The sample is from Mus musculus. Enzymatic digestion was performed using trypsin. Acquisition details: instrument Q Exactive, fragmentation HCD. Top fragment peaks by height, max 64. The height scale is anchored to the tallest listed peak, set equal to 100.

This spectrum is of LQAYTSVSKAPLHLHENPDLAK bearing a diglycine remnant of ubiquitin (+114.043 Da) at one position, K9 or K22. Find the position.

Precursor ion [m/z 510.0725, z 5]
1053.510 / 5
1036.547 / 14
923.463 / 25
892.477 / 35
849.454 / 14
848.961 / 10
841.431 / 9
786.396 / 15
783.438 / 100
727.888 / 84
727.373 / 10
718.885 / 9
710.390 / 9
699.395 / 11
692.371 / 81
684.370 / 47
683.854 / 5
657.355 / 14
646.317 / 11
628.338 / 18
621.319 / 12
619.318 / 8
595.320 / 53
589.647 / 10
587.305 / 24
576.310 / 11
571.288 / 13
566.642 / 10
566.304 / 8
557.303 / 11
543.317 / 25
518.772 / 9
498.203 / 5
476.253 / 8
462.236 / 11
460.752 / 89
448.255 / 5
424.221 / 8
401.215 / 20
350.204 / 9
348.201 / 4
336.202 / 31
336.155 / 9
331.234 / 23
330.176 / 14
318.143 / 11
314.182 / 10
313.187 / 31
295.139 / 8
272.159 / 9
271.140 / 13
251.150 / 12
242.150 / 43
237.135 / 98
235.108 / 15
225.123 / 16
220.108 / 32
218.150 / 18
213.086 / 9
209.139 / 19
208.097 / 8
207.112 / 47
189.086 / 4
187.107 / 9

Modified at K9: LQAYTSVSK(+114.04)APLHLHENPDLAK. Ion(s) y(12)++ at 692.371, y(13)++ at 727.888 and y(8) at 923.463: match for K9, no match for K22.

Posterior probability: 0.99
Peak identities: 187.11 internal SV; 189.09 internal TS; 207.11 internal AY-CO; 213.09 internal PD; 218.15 y(2); 225.12 b(2)-NH3; 235.11 internal AY; 242.15 b(2); 251.15 internal LH; 272.16 y(5)++; 313.19 b(3); 314.18 internal K(+114.04)A; 318.14 internal AYT-H2O; 330.18 internal SK(+114.04); 331.23 y(3); 336.16 internal AYT; 348.20 internal PLH; 401.22 internal SK(+114.04)A; 448.26 a(4); 462.24 y(8)++; 476.25 b(4); 518.77 y(9)++; 543.32 y(5); 566.30 y(14)+++; 566.64 y(14)+++ iso1; 587.31 y(10)++; 595.32 y(15)+++; 628.34 y(16)+++; 646.32 b(6)-H2O; 657.36 y(6); 683.85 y(12)-NH3++; 692.37 y(12)++; 718.89 y(13)-H2O++; 727.89 y(13)++; 786.40 y(7); 848.96 y(14)++; 849.45 p+++; 892.48 y(15)++; 923.46 y(8); 1036.55 y(9)